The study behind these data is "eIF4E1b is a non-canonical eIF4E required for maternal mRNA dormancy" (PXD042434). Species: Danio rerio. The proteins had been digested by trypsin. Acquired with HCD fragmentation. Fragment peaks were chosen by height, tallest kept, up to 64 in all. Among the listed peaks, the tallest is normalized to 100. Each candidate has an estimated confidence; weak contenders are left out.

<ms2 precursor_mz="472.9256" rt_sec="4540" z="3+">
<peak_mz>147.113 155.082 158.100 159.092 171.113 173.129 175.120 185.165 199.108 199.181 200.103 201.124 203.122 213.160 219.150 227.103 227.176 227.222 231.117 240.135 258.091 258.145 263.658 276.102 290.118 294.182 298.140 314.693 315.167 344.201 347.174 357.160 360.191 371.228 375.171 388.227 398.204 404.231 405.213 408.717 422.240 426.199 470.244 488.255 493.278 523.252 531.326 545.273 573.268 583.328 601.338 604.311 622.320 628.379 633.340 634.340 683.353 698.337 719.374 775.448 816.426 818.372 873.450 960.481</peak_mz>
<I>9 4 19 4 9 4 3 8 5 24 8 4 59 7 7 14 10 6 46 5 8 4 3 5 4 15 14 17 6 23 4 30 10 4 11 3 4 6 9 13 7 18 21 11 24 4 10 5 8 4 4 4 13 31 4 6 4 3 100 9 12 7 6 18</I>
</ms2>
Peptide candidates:
1. MVIISGPPEAQFK (very strong)
Calculated monoisotopic mass: 1415.7483 Da; Precursor error: +4.7 ppm; Explained intensity: 68%; Backbone bonds with an ion: 11 of 12; Source protein: Insulin-like growth factor 2 mRNA-binding protein 3 (igf2bp3, Q9PW80); Position in protein: 456-468; Taxon: Danio rerio; Precursor neutral mass: 1415.755 Da
Labelled peaks: y1 = 147.113 | internal-GP = 155.082 | internal-IS-CO = 173.129 | internal-VI-CO = 185.165 | internal-PE-CO = 199.108 | internal-II-CO = 199.181 | internal-AQ = 200.103 | internal-IS = 201.124 | a2 = 203.122 | internal-VI = 213.160 | internal-PE = 227.103 | internal-II = 227.176 | b2 = 231.117 | internal-ISG-H2O = 240.135 | internal-ISG = 258.145 | y2 = 294.182 | internal-PEA = 298.140 | b3 = 344.201 | internal-AQF = 347.174 | y6^2+ = 360.191 | internal-IISG = 371.228 | y3-H2O = 404.231 | y3-NH3 = 405.213 | y7^2+ = 408.717 | y3 = 422.240 | internal-PEAQ = 426.199 | y4 = 493.278 | internal-PPEAQ = 523.252 | internal-PEAQF = 573.268 | b6-H2O = 583.328 | b6 = 601.338 | y5-H2O = 604.311 | y5 = 622.320 | y6 = 719.374 | y7 = 816.426 | y8 = 873.450 | y9 = 960.481